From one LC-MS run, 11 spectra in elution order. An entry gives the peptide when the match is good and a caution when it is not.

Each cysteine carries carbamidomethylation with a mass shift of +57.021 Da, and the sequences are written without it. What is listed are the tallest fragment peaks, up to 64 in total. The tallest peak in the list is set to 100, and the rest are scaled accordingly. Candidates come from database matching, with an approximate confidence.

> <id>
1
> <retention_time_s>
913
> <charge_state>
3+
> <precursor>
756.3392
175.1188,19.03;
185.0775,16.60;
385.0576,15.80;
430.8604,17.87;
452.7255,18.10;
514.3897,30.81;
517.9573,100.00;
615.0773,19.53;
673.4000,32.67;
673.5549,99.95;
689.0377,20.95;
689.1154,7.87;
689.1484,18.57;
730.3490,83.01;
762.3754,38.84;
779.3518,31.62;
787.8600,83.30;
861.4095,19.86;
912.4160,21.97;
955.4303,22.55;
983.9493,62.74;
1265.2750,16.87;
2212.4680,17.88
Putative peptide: no reliable match
Observed mass: 2265.996 Da

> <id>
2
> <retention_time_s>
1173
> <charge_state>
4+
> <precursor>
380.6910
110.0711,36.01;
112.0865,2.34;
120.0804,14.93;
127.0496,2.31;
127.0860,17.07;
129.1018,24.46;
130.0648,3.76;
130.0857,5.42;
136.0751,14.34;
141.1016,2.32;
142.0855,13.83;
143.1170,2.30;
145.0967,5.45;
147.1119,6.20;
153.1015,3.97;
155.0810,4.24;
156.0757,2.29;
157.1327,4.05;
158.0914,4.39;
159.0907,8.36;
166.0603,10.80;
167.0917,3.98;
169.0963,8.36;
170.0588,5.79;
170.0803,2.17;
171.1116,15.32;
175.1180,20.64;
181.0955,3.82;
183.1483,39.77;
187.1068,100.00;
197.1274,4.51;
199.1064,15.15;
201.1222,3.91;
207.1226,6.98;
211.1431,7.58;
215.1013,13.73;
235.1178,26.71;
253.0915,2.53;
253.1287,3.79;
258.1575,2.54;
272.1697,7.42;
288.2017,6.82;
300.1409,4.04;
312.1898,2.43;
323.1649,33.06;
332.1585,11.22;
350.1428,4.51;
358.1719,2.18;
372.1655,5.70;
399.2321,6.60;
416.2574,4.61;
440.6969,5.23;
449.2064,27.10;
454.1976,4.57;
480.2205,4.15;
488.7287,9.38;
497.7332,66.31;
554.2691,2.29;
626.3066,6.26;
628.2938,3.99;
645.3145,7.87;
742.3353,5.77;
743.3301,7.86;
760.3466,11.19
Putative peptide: unidentified
Observed mass: 1518.735 Da

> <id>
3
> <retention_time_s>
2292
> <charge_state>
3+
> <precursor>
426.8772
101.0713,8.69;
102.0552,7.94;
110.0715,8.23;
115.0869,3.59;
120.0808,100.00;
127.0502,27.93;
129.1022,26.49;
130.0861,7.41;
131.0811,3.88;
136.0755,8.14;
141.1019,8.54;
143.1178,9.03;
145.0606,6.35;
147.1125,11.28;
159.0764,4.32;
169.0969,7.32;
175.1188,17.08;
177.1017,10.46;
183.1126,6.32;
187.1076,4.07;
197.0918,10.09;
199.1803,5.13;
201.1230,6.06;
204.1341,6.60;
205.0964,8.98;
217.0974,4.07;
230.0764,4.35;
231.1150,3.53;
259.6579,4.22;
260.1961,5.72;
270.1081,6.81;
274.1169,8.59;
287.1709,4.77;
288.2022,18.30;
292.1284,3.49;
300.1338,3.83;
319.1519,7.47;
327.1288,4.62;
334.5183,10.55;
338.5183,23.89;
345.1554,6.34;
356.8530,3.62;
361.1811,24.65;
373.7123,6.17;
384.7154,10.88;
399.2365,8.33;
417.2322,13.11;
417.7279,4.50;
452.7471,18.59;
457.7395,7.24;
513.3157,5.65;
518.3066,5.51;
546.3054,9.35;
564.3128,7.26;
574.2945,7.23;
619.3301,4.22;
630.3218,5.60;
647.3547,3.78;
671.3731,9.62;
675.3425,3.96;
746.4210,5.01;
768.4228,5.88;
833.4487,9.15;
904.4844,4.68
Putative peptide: RECSSIDQRK (35%)
Observed mass: 1277.610 Da
Matched peaks:
imm(Q): 101.0713
imm(E): 102.0552
y1-H2O: 129.1022
y1-NH3: 130.0861
y1: 147.1125
y6 2+: 373.7123
y7 2+: 417.2322
y4: 546.3054
y6: 746.4210
y7: 833.4487

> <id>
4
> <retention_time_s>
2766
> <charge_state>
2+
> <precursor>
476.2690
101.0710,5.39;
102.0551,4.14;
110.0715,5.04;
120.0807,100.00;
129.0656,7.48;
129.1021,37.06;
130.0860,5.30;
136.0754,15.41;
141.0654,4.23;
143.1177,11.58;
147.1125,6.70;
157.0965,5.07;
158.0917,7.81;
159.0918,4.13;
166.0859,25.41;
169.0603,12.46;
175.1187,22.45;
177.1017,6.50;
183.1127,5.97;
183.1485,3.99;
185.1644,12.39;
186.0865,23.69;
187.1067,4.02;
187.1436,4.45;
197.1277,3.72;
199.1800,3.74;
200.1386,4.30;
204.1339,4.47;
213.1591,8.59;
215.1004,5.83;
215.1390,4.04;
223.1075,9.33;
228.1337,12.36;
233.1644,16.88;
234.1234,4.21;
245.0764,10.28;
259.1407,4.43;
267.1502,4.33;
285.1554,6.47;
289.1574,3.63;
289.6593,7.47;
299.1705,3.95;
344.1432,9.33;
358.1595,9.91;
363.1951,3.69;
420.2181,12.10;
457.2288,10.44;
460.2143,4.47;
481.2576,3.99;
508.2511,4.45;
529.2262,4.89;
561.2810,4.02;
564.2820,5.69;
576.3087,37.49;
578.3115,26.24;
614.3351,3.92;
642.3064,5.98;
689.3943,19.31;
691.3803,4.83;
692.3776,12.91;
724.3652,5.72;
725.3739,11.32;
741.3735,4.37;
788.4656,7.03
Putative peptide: none found
Observed mass: 950.523 Da

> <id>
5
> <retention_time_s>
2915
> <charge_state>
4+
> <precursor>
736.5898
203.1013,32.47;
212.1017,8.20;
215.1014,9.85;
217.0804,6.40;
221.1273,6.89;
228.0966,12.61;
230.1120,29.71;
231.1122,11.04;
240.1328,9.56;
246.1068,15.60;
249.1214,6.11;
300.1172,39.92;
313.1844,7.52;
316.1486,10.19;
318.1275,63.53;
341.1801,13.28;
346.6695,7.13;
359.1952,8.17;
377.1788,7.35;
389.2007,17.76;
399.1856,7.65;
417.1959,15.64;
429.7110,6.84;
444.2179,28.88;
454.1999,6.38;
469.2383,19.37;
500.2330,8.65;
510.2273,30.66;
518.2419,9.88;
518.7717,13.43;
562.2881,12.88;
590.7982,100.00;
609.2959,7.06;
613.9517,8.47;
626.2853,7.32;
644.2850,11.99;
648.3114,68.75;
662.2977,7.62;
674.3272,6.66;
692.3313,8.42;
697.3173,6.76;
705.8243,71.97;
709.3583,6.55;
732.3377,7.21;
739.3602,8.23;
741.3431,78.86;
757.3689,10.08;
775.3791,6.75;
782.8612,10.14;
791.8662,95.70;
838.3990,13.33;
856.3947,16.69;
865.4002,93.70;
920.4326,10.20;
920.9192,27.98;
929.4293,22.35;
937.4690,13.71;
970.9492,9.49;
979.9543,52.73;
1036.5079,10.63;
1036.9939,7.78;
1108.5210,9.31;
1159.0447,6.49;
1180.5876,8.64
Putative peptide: unidentified
Observed mass: 2942.330 Da

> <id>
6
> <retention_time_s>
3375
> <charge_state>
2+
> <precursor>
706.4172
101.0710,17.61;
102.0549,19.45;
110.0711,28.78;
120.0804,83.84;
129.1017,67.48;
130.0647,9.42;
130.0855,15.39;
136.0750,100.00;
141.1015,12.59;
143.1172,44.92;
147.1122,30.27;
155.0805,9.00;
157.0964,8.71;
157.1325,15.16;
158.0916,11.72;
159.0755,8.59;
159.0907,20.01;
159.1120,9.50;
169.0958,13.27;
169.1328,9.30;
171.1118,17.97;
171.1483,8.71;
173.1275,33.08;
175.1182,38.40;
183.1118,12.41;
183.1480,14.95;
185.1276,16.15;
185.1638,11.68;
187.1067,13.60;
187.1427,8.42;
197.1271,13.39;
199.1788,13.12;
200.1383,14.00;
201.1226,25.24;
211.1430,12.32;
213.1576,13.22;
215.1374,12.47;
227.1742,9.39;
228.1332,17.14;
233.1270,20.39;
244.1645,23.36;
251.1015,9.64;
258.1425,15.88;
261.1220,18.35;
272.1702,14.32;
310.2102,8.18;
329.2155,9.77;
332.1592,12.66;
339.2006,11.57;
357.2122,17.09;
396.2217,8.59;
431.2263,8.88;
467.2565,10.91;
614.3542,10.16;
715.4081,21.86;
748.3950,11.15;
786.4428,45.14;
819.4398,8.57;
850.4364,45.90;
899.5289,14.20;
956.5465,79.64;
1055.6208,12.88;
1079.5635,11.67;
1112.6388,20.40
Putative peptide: unknown
Observed mass: 1410.820 Da

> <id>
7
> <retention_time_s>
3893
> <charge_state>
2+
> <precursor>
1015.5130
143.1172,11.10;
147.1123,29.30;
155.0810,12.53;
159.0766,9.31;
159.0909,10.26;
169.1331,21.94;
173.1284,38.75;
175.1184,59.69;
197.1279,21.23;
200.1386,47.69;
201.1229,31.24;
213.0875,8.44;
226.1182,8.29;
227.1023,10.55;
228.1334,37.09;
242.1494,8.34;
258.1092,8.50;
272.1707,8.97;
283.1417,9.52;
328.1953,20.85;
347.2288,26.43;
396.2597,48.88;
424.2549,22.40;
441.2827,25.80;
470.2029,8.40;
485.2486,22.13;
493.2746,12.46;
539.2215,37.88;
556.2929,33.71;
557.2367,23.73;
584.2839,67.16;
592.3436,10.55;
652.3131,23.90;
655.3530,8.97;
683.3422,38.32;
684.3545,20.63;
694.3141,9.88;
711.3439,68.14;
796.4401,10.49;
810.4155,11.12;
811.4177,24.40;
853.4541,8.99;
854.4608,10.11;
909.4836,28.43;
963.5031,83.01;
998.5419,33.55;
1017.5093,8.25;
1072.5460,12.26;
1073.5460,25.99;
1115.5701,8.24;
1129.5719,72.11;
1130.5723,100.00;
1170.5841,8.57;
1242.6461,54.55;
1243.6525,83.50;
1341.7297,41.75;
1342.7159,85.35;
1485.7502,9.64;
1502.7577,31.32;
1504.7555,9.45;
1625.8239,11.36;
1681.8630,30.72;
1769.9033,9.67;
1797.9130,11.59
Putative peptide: no reliable match
Observed mass: 2029.011 Da

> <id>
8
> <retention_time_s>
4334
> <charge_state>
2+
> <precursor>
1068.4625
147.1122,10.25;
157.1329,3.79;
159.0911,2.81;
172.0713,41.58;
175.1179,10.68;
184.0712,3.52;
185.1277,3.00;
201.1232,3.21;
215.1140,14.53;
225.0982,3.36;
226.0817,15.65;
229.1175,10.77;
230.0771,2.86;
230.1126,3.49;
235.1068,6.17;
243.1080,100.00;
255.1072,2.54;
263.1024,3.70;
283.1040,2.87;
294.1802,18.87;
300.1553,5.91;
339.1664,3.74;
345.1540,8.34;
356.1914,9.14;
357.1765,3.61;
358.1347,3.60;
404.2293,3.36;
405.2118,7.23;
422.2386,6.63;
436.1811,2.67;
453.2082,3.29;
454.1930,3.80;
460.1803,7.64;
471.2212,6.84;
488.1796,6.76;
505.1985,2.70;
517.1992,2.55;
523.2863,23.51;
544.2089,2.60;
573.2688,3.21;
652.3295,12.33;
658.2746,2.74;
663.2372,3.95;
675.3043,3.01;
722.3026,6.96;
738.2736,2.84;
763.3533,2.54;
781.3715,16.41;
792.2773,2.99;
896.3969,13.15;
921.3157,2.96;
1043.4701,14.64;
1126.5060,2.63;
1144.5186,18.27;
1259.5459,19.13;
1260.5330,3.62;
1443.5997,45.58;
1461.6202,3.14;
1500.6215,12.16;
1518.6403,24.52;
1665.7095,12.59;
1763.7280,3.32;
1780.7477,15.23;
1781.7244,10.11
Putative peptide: none found
Observed mass: 2134.910 Da

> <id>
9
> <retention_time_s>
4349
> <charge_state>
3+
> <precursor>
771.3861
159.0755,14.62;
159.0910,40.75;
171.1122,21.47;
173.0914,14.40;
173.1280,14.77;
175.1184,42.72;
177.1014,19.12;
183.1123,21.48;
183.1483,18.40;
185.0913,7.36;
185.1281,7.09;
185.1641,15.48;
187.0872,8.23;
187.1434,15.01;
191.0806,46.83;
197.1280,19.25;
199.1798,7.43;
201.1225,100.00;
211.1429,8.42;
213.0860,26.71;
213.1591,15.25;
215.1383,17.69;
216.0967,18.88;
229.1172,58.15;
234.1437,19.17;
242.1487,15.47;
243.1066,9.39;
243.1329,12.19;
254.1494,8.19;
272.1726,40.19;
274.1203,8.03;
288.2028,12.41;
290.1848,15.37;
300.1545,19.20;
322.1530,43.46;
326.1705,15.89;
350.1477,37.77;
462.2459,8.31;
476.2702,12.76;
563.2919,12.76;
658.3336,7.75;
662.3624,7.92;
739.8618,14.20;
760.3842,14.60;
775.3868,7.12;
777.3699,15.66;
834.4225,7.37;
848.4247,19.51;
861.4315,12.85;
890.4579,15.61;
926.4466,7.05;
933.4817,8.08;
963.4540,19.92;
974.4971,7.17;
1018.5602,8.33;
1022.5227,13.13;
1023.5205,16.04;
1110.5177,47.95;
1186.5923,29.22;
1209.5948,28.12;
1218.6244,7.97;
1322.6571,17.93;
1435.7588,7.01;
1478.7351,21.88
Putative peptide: no confident match
Observed mass: 2311.136 Da

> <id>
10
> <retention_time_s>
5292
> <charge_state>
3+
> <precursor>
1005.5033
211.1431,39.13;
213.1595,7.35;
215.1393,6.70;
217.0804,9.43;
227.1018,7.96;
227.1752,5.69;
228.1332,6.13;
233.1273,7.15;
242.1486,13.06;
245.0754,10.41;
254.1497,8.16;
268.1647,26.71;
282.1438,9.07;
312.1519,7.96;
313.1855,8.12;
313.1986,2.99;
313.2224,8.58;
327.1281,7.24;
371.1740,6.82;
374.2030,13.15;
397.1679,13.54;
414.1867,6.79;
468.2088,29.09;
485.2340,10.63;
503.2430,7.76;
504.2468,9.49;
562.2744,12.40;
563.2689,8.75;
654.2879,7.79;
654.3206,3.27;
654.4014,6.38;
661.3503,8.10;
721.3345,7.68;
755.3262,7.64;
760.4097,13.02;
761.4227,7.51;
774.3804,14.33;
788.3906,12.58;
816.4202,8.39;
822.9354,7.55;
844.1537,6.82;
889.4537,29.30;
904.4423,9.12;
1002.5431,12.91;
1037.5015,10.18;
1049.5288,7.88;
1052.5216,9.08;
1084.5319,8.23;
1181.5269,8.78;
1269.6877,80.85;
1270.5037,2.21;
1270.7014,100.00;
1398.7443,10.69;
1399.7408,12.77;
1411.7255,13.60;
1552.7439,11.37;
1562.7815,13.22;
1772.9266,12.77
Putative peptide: no reliable match
Observed mass: 3013.488 Da

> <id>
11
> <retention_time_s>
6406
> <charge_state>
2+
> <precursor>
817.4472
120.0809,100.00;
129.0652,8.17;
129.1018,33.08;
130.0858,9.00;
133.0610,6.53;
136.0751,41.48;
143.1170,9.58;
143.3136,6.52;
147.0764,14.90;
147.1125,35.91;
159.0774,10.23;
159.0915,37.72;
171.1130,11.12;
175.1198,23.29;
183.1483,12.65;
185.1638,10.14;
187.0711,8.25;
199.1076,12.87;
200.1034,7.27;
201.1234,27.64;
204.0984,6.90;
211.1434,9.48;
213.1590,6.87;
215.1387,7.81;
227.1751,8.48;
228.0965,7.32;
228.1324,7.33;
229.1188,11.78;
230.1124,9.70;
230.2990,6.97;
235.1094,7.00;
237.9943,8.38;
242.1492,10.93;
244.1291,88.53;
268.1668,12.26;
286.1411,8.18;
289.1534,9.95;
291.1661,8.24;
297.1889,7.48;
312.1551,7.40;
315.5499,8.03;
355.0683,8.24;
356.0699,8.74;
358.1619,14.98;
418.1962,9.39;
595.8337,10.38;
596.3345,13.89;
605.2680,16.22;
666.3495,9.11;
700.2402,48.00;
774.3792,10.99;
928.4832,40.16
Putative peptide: unassigned
Observed mass: 1632.880 Da

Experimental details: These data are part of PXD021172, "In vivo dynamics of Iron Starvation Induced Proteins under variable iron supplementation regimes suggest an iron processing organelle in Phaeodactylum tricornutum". Sample species: Phaeodactylum tricornutum. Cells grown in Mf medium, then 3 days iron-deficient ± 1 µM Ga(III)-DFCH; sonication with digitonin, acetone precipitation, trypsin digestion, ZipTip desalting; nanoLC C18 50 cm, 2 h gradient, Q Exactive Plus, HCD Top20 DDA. Experimental condition: material: cells. Enzymatic digestion was performed using trypsin. The spectra were recorded on Q Exactive Plus.